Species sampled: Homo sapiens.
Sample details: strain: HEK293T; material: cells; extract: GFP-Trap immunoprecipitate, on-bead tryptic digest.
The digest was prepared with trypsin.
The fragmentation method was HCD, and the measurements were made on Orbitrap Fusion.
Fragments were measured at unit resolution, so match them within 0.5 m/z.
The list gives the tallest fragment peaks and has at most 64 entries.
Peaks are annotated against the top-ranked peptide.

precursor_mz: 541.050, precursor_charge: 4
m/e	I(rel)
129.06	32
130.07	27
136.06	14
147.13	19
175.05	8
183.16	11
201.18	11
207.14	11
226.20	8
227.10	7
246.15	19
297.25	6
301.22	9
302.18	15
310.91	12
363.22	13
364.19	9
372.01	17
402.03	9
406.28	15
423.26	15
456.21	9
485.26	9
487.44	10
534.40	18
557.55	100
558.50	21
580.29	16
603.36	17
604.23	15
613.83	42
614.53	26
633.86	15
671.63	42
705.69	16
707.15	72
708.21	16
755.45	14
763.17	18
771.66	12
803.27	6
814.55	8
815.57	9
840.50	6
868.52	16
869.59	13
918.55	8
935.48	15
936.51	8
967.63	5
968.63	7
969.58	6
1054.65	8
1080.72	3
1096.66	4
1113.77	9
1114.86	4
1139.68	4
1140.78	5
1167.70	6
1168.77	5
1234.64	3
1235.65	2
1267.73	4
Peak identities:
ion	m/z
y1 +K	147.13
y2 +V	246.15
y10	1113.77
y10²⁺	557.55
y10³⁺	372.01
y11²⁺ +I	613.83
y12²⁺ +D	671.63
y13²⁺ +A	707.15
y15²⁺ +SQ	814.55
b3 +KNY	406.28
b4 +Q	534.40
b8	935.48
y1-H2O	129.06
y10-NH3	1096.66
b2-NH3	226.20
b5-H2O	603.36
imm(Y)	136.06
b8+i	936.51
y10+i	1114.86
Candidate: KNYQSQADIPIRSPFGIVK - 99%
Modifications: none; Intensity explained: 49%; Cleavages seen: 8 of 18; Neutral mass: 2160.171 Da